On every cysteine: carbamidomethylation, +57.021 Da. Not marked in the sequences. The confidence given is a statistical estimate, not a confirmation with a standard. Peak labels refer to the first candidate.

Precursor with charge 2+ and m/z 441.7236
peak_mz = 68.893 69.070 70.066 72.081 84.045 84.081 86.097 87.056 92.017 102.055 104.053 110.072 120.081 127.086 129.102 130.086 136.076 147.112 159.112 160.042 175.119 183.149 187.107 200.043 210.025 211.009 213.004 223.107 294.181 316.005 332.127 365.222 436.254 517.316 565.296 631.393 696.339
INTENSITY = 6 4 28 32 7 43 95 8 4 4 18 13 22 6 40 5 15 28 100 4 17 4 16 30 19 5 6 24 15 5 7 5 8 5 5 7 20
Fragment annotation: [(159.112, "a2"), (84.081, "immonium K-NH3"), (129.102, "y1-H2O"), (72.081, "immonium V"), (147.112, "y1"), (120.081, "immonium F"), (696.339, "y6"), (104.053, "immonium M"), (187.107, "b2"), (294.181, "y2"), (436.254, "y4"), (332.127, "internal MEA"), (84.045, "immonium E-H2O"), (365.222, "y3"), (130.086, "y1-NH3"), (565.296, "y5"), (102.055, "immonium E")]
Best candidate: SVMEAAFK [firm]
Molecular formula: C39H63N9O12S
Calculated monoisotopic mass: 881.4317 Da
Matched intensity: 55%
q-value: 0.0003
Protein match: Myosin heavy chain 95F (jar, Q01989)
Position in protein: 1122-1129
Species: Drosophila melanogaster
Order not shown by the fragments: S1-V2

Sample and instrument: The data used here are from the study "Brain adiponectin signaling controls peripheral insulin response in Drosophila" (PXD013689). The sample derives from Drosophila melanogaster. Co-immunoprecipitation mass spectrometry was used to find endogenous interactors of the Drosophila adiponectin receptor (AdipoR). Myc-tagged AdipoR was pulled down with anti-Myc beads from larvae that express it ubiquitously. Wild-type larvae and larvae expressing an unrelated Myc-tagged seven-pass membrane protein (Smo-myc) served as negative controls, and co-expression with human adiponectin served as a positive control, each in triplicate. Anti-Myc µMACS immunoprecipitation from whole larval lysate, SDS elution, trypsin digestion, nanoLC-MS/MS on EASY-nLC 1000 with Q Exactive Plus; Mascot/Proline identification, spectral-count quantification with an edgeR negative-binomial test. Experimental condition: material: whole larvae lysate; extract: anti-Myc immunoprecipitation. The sample was digested using trypsin.